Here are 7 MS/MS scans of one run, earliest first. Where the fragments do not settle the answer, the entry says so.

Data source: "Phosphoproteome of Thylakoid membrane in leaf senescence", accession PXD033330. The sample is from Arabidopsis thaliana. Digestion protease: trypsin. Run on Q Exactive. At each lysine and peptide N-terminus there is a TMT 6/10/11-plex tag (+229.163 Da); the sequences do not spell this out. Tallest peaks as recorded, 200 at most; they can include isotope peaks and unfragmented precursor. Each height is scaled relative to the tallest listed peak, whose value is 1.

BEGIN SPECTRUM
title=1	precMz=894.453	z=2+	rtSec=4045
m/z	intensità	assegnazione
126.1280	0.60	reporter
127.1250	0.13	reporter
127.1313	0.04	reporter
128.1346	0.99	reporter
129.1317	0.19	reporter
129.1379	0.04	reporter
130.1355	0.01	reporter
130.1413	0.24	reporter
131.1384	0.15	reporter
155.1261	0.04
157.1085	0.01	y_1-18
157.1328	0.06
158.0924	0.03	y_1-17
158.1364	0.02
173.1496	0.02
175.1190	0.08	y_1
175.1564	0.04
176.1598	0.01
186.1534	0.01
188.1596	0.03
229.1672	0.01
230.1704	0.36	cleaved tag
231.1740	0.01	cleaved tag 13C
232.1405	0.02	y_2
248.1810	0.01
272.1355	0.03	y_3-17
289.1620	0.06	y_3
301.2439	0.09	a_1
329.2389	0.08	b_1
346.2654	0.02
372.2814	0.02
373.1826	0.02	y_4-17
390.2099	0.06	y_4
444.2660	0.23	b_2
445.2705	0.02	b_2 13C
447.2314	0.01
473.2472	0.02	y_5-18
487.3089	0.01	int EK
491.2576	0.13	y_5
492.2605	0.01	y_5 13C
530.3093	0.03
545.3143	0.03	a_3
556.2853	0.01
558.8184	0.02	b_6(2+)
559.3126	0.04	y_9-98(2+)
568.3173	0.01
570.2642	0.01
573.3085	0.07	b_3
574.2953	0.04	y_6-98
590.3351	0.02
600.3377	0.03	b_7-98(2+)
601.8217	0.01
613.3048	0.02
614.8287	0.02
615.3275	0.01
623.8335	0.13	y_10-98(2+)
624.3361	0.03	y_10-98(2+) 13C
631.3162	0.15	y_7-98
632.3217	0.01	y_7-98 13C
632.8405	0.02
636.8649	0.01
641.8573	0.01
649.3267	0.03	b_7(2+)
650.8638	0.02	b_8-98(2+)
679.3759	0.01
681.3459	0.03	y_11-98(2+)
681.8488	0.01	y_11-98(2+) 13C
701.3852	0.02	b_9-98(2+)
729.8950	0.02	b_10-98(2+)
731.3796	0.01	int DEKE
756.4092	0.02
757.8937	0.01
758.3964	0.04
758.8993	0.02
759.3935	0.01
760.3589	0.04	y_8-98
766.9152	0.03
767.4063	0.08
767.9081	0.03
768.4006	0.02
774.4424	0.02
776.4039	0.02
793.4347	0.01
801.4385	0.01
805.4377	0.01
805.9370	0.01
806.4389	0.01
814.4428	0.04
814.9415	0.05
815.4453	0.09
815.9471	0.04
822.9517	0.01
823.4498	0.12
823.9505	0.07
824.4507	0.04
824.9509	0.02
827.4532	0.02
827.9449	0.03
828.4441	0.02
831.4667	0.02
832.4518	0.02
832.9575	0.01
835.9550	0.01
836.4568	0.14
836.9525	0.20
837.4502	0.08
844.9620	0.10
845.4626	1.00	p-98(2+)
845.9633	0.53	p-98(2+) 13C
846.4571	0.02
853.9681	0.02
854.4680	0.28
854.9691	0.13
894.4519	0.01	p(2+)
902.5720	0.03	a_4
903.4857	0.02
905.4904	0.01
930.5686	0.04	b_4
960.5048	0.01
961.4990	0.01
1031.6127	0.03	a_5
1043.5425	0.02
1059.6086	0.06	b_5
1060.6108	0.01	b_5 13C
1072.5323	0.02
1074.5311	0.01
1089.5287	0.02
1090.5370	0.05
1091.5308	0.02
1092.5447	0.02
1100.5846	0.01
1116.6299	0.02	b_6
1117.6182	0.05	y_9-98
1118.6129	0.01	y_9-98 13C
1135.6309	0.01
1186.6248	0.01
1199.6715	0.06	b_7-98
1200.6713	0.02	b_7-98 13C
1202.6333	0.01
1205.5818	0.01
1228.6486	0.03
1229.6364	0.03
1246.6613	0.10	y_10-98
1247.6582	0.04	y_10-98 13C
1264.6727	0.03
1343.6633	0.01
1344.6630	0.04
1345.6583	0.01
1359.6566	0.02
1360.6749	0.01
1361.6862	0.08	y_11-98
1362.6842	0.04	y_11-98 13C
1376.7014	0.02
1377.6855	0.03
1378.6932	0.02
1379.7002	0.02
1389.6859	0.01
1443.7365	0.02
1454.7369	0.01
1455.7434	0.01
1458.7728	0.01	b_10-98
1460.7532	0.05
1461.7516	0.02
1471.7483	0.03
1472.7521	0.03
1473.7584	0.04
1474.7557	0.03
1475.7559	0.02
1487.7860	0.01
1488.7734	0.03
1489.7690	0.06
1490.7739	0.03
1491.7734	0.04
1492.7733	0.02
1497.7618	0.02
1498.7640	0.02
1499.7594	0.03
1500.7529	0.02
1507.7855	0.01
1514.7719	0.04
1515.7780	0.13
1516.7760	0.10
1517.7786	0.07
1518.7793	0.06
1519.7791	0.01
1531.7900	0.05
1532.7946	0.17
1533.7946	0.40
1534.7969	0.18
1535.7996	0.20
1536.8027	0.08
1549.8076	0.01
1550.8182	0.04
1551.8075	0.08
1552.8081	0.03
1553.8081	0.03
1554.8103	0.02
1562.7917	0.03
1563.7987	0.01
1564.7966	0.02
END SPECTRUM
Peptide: VDEKEGT(ph)TTGGR
Probability correct: 99%

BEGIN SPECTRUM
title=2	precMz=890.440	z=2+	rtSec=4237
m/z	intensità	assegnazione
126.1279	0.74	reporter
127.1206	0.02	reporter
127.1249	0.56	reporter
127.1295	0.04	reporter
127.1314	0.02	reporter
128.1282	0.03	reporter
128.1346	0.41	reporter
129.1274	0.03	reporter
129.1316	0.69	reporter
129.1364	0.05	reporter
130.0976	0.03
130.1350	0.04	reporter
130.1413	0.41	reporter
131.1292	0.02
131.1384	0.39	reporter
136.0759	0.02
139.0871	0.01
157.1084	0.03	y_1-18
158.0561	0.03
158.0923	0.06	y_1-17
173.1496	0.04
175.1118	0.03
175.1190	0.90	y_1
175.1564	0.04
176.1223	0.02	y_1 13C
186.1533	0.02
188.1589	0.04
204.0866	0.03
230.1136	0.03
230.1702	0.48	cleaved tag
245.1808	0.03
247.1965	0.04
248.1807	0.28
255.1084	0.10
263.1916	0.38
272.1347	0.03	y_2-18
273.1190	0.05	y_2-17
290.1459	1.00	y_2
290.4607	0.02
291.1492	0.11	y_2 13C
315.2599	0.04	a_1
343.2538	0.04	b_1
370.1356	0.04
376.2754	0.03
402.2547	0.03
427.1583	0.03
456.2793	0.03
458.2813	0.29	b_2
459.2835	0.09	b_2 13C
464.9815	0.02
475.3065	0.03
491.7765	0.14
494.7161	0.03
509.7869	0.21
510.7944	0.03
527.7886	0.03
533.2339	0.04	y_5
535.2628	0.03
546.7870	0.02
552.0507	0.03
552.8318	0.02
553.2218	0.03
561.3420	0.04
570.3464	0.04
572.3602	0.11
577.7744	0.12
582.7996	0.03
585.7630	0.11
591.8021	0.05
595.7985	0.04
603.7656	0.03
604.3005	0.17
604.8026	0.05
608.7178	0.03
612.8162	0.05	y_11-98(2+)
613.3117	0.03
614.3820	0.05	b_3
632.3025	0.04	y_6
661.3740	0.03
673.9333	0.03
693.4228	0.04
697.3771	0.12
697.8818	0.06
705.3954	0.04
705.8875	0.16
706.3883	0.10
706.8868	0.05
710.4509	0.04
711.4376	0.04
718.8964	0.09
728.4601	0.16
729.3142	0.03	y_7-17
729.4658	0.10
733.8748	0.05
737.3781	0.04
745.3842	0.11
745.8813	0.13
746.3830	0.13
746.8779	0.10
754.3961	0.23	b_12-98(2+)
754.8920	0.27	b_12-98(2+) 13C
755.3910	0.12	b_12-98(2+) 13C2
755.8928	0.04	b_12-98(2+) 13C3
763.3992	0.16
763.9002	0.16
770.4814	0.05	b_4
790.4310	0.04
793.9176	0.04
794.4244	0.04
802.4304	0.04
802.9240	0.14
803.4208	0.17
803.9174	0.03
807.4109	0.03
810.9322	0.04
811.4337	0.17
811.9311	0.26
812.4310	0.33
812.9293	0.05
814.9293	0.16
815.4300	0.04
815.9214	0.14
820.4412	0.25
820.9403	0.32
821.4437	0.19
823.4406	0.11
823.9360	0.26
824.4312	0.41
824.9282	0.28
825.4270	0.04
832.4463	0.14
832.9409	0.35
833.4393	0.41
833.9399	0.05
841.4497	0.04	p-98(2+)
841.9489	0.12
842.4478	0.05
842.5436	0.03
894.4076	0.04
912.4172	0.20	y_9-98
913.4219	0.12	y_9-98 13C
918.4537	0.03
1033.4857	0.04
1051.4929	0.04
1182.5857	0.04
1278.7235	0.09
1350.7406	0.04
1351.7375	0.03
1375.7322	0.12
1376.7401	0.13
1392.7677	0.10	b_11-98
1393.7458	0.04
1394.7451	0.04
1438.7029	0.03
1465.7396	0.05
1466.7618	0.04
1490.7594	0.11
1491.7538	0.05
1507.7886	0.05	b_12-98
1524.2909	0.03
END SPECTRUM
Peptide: LDRRPS(ph)NVAGDDR
Probability correct: 99%

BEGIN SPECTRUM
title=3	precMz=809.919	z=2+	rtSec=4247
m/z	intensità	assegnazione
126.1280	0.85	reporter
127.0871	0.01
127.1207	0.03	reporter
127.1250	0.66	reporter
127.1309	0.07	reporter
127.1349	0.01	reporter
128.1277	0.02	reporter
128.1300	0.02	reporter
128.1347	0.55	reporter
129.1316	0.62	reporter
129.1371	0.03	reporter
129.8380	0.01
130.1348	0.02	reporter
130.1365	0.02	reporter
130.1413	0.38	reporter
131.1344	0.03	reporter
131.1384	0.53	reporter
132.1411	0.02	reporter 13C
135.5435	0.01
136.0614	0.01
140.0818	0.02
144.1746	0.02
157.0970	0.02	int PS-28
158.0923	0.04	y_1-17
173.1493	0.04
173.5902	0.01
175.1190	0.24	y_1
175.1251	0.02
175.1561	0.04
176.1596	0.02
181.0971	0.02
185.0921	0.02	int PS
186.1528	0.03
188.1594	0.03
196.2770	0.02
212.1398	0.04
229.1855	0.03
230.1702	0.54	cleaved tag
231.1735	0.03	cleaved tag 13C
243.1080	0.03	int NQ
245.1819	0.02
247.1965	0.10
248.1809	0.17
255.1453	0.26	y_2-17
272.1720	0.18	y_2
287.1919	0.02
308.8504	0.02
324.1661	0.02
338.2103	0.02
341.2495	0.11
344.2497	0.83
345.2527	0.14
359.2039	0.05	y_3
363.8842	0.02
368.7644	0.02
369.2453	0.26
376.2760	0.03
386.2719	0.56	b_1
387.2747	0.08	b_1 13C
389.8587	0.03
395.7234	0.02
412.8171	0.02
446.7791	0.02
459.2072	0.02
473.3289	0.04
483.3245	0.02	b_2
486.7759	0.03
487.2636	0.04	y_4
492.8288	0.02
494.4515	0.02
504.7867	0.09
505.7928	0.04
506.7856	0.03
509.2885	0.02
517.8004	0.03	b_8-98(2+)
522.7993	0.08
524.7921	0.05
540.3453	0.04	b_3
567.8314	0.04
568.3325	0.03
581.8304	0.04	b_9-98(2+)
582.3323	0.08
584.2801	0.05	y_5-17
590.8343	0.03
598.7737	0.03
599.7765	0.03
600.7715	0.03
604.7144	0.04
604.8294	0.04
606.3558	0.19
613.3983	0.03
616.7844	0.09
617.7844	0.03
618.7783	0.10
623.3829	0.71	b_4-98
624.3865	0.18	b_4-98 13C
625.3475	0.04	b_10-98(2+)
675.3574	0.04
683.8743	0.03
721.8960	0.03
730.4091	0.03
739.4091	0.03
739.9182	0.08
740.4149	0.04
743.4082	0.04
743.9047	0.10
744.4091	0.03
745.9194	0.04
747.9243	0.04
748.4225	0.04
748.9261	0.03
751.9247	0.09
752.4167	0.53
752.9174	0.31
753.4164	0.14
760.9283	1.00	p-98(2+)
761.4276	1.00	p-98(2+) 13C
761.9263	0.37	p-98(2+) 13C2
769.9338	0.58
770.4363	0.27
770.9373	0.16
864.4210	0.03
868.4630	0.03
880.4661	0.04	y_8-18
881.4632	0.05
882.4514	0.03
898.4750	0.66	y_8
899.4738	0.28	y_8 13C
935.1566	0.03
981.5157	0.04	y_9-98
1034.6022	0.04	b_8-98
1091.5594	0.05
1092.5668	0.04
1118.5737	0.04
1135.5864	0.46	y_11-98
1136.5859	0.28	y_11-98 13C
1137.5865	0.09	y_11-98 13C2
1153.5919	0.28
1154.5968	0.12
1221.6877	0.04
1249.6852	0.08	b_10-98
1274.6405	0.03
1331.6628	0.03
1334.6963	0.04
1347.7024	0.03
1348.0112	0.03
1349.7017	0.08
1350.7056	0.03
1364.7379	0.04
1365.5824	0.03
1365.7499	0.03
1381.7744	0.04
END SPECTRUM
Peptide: RPGT(ph)PSLNQSPR
Probability correct: 99%

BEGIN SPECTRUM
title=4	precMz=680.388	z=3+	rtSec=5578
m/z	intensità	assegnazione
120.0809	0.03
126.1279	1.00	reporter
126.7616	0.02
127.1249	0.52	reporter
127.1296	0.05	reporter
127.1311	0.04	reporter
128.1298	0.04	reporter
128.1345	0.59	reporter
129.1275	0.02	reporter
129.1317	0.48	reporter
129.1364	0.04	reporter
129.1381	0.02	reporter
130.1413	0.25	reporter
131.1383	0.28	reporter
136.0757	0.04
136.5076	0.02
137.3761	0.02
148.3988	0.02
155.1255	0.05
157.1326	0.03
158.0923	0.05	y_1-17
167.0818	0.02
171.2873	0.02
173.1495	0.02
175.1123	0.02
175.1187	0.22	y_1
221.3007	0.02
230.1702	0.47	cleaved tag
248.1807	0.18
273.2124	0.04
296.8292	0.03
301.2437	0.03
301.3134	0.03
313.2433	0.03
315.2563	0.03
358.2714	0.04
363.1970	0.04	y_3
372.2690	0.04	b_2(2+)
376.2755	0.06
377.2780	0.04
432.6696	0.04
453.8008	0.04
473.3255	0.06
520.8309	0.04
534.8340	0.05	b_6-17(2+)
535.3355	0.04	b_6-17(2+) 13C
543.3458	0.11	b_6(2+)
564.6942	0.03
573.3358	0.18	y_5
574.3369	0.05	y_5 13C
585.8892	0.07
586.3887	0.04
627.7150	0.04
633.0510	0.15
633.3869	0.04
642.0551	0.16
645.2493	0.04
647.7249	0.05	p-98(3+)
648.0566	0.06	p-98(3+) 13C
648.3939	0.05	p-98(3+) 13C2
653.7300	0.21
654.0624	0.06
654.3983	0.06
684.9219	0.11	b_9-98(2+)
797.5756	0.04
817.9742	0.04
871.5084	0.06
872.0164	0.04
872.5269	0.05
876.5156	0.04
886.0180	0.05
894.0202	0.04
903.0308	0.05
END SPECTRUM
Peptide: RKPSASITS(ph)PLSTR
Probability correct: 85%
Not ruled out: something unlisted (15%)

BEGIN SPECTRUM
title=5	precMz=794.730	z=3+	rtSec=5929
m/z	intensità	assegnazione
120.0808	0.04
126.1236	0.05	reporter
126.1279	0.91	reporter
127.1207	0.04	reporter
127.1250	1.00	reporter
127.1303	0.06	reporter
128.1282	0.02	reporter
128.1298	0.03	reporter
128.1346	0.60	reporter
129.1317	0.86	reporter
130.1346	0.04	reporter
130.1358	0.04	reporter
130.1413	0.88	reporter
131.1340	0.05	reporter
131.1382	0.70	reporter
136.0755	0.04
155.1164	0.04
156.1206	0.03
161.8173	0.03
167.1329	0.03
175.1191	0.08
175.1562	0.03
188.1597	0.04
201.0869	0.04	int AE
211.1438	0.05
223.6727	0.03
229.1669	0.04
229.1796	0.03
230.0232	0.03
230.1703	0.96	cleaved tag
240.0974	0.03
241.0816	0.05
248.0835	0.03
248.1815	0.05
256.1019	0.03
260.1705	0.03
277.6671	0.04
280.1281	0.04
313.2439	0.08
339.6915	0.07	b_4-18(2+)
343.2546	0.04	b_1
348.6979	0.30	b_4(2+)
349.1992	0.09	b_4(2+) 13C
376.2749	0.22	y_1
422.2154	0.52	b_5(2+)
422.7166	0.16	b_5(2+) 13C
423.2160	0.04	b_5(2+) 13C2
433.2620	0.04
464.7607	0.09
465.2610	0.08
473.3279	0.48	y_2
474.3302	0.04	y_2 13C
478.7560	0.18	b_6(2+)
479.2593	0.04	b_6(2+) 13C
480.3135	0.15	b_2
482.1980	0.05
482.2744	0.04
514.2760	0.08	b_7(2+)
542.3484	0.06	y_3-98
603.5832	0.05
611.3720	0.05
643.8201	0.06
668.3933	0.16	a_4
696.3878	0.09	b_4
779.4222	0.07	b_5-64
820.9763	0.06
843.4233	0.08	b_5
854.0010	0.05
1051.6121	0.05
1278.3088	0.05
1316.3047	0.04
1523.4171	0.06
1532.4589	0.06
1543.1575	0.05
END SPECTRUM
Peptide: LHSEM(ox)IAEEEAIGSS(ph)PK
Probability correct: 90%
Not ruled out: LHSEM(ox)IAEEEAIGS(ph)SPK (5%)
The fragments leave the site open.

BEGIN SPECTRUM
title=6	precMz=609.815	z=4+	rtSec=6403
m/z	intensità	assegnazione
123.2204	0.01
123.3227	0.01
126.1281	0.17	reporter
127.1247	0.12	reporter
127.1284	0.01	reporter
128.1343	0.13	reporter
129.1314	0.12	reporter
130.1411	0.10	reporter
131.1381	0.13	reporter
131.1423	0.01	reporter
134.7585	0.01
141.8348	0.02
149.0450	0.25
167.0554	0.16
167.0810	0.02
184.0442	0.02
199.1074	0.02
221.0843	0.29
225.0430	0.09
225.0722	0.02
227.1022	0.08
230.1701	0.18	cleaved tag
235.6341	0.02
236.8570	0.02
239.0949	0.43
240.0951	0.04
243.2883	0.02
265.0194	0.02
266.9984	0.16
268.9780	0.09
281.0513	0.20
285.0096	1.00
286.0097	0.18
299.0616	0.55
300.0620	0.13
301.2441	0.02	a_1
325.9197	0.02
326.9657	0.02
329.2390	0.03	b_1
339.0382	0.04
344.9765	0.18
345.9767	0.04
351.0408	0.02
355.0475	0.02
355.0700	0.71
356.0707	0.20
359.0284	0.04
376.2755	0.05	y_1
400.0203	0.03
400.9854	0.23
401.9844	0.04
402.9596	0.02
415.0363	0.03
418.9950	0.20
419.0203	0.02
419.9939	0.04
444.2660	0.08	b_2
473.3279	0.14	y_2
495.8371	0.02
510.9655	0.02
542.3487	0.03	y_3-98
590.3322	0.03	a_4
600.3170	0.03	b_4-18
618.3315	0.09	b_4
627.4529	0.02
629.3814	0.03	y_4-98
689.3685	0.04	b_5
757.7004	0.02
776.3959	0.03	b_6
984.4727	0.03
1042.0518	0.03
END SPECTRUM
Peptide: VDSSASPEVVSDLPPSS(ph)PK
Probability correct: 70%
Not ruled out: VDSSASPEVVSDLPPS(ph)SPK (10%); VDSSAS(ph)PEVVSDLPPSSPK (5%); something unlisted (15%)
The fragments leave the site open.

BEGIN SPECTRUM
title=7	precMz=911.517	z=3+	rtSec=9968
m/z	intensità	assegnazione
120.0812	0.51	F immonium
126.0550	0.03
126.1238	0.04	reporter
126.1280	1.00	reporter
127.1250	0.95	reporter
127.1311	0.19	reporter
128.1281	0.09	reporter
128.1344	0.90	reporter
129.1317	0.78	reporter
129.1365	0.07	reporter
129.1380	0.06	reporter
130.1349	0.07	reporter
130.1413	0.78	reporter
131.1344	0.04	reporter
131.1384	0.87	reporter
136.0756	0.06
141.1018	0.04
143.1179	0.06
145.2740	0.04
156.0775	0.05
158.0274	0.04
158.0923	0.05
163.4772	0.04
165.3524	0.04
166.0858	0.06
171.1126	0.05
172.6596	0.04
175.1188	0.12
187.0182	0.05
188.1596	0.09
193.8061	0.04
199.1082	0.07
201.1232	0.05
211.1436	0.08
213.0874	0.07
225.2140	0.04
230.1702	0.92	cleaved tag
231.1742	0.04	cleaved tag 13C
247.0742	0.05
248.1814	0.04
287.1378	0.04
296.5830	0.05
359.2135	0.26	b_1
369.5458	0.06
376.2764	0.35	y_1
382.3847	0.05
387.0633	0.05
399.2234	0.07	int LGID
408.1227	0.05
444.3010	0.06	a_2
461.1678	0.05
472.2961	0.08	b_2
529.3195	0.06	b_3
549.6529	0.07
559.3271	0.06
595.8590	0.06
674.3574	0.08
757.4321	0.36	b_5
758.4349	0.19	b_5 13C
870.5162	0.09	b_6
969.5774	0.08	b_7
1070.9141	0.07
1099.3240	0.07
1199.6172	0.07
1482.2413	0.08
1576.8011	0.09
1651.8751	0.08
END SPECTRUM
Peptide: ELGIDIVIEGTGVFVDREGAGK
Probability correct: 90%